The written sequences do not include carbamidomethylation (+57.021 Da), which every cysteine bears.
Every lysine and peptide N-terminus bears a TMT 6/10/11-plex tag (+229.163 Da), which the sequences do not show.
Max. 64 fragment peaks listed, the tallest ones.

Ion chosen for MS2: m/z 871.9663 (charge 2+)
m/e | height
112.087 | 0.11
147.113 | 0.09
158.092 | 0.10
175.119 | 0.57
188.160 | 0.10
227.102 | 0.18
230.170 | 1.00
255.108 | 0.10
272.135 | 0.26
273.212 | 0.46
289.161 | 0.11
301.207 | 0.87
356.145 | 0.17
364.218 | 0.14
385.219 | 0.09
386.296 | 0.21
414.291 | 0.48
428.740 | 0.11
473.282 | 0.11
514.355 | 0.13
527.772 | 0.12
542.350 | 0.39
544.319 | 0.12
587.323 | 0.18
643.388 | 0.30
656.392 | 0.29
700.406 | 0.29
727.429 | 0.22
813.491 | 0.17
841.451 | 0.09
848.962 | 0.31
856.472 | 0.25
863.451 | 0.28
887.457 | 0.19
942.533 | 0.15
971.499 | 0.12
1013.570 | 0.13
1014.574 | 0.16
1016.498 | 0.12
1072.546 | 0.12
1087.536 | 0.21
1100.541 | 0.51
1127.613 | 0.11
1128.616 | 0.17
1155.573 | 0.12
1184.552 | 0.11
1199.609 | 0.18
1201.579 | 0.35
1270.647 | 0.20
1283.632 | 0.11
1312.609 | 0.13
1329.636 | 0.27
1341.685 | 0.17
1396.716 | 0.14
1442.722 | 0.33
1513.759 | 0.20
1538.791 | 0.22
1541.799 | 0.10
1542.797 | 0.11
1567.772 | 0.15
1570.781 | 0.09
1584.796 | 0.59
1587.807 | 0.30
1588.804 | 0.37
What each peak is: 175.119: y1 +R, 289.161: y2 +N, 473.282: y4 +AL, 544.319: y5 +A, 643.388: y6 +V, 887.457: y8 +S(+27.99)E, 1016.498: y9 +E, 1087.536: y10 +A, 1201.579: y11 +N, 1329.636: y12 +Q, 1442.722: y13 +L, 301.207: b1 +A, 414.291: b2 +L, 542.350: b3 +Q, 656.392: b4 +N, 727.429: b5 +A, 856.472: b6 +E, 971.499: b7 +S(+27.99), 1100.541: b8 +E, 1199.609: b9 +V, 1270.647: b10 +A, 1341.685: b11 +A, 158.092: y1-NH3, 272.135: y2-NH3, 385.219: y3-NH3, 1184.552: y11-NH3, 1312.609: y12-NH3, 273.212: a1, 386.296: a2, 514.355: a3, 1072.546: a8, 863.451: precursor-NH3²⁺, 112.087: immonium R-NH3, 230.170: tag ion
Best candidate: ALQNAES(+27.99)EVAALNR
Estimated probability: 90%
Modifications: formylation on S7; Monoisotopic mass: 1741.9162 Da; Precursor error: +1.1 ppm; Neutral mass: 1741.918 Da; Residues the ladder does not order: none

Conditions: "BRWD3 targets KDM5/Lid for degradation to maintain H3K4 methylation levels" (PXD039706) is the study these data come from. The sample was prepared from Drosophila melanogaster. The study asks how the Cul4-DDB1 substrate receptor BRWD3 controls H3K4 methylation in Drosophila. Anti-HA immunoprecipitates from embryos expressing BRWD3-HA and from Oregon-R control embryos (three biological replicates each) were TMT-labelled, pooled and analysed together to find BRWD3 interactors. The sample: material: embryos; time: 18-24 h after egg laying; extract: anti-HA immunoprecipitation; mixed conditions: BRWD3-HA IP and Oregon-R control IP, 3 replicates each. Enzyme used for proteolysis: trypsin. Note that the data were acquired on Orbitrap Fusion with HCD fragmentation.